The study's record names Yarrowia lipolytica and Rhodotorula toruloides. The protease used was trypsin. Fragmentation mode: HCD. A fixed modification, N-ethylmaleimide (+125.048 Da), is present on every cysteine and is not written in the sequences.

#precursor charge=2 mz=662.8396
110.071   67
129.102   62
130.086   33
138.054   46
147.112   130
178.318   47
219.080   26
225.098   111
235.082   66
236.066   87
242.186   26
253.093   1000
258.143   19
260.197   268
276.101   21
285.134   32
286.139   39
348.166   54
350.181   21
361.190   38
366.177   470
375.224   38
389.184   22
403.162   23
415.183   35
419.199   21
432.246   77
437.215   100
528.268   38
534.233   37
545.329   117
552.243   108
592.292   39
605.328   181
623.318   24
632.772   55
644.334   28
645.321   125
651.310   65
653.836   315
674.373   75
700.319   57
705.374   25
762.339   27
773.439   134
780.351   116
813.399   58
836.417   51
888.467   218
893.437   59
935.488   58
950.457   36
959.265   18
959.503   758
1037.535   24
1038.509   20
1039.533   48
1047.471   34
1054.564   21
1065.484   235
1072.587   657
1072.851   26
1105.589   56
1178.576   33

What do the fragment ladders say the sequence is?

The precursor at m/z 662.8396 with charge 2+ has a neutral mass of 1323.665 Da.

y series read C-terminus first; origin at water plus a proton (19.018):
y1 147.112: +128.094 = K
y2 260.197: +113.085 = L/I
y3 375.224: +115.027 = D
y4 432.246: +57.022 = G
y5 545.329: +113.083 = L/I
y6 674.373: +129.044 = E
y7 773.439: +99.066 = V
y8 888.467: +115.028 = D
y9 959.503: +71.036 = A
y10 1072.587: +113.084 = L/I
Interval from the last y ion to the full peptide (MH+): 252.08 = a gap that could be D + H

From the N-terminus, the b series, with one proton (1.007) as its origin:
b2 253.093: +252.086 = a gap that could be D + H
b3 366.177: +113.084 = L/I
b4 437.215: +71.038 = A
b5 552.243: +115.028 = D
b6 651.310: +99.067 = V
b7 780.351: +129.041 = E
b8 893.437: +113.086 = L/I
b9 950.457: +57.020 = G
b10 1065.484: +115.027 = D
b11 1178.576: +113.092 = L/I
Mass difference, last b ion to MH+ minus H2O: 128.09 = K

From these steps alone: <252.086>LADVELGDLK. L = Leu or Ile.

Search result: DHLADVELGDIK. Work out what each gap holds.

DH accounts for the 252.086 gap (calc. 252.086).
Total: 1323.667 Da calculated, 1323.665 Da from the precursor.

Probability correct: 99%
Fragment ions:
ion	m/z
y1+	147.112
y2+	260.197
y3+	375.224
y4+	432.246
y5+	545.329
y6+	674.373
y7+	773.439
y8+	888.467
y9+	959.503
y10+	1072.587
y11++	605.328
b2+	253.093
b3+	366.177
b4+	437.215
b5+	552.243
b6+	651.310
b7+	780.351
b8+	893.437
b9+	950.457
b10+	1065.484
b11+	1178.576
y1-H2O+	129.102
y1-NH3+	130.086
y2-H2O+	242.186
b2-H2O+	235.082
b3-H2O+	348.166
b4-H2O+	419.199
b5-H2O+	534.233
b7-H2O+	762.339
b10-H2O+	1047.471
a2+	225.098
a6+	623.318
prec-H2O++	653.836
internal ADV	286.139
internal ADVE	415.183
immonium H	110.071